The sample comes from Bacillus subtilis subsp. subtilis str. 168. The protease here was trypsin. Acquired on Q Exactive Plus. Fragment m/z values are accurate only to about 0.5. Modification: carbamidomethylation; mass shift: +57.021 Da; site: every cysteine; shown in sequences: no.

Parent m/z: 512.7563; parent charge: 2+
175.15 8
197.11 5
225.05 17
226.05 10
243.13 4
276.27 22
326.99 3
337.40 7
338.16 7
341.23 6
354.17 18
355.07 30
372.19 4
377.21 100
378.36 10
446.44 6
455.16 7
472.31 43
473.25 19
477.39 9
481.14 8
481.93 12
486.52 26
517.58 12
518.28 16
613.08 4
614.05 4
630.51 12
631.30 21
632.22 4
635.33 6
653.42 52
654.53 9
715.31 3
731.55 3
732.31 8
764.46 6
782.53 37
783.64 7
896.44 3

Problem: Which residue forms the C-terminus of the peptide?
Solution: That is arginine (R).

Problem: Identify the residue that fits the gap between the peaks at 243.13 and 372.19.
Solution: The gap amounts to 129.06; the matching residue is glutamate (E) at residue mass 129.04.

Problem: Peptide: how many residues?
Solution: Its length is 8 residues.

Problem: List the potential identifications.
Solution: QNEYLTTR, 0.99

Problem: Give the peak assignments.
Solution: y3 (377.21); y5 (653.42); y6 (782.53); b3-NH3 (355.07); y2 (276.27); b5-NH3 (631.30); b3-H2O (354.17); b2-H2O (225.05); b4-NH3 (518.28); b5-H2O (630.51); y3 iso1 (378.36); y5 iso1 (654.53); y1 (175.15); b6-NH3 (732.31); y6 iso1 (783.64); y5-H2O (635.33); y6-H2O (764.46); b3 (372.19); b2 (243.13); b5-NH3 iso1 (632.22); y7 (896.44); b6-H2O (731.55)

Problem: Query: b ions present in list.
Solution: b2 and b3.